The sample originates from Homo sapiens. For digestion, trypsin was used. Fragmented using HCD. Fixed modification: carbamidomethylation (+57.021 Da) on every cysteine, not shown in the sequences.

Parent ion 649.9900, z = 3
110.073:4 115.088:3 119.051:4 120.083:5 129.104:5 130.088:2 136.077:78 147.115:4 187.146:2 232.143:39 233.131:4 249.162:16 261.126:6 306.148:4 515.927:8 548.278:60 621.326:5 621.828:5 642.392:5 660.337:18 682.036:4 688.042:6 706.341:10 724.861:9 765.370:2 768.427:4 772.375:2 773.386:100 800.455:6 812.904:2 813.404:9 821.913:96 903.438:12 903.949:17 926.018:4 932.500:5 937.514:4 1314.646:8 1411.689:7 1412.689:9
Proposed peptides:
#1 AAYPPELRFMYYVDGR - strong, 90%
PTMs: none
Molecular formula: C91H130N22O24S
Precursor mass error: +6.8 ppm
Protein: Toll/interleukin-1 receptor domain-containing adapter protein (TIRAP, P58753)
Taxon: Homo sapiens
Identified fragments:
110.073 4 ?
115.088 3 a(2)+
119.051 4 ?
120.083 5 immonium F
129.104 5 ?
130.088 2 ?
136.077 78 immonium Y
147.115 4 ?
187.146 2 ?
232.143 39 y(2)+
233.131 4 internal-YP-CO
249.162 16 ?
261.126 6 internal-YP
306.148 4 b(3)+
515.927 8 ?
548.278 60 y(13)+++
621.326 5 ?
621.828 5 ?
642.392 5 ?
660.337 18 y(10)++
682.036 4 ?
688.042 6 ?
706.341 10 ?
724.861 9 y(11)++
765.370 2 ?
768.427 4 ?
772.375 2 y(6)+
773.386 100 y(12)++
800.455 6 ?
812.904 2 y(13)-H2O++
813.404 9 y(13)-NH3++
821.913 96 y(13)++
903.438 12 y(14)++
903.949 17 ?
926.018 4 ?
932.500 5 ?
937.514 4 ?
1314.646 8 ?
1411.689 7 ?
1412.689 9 ?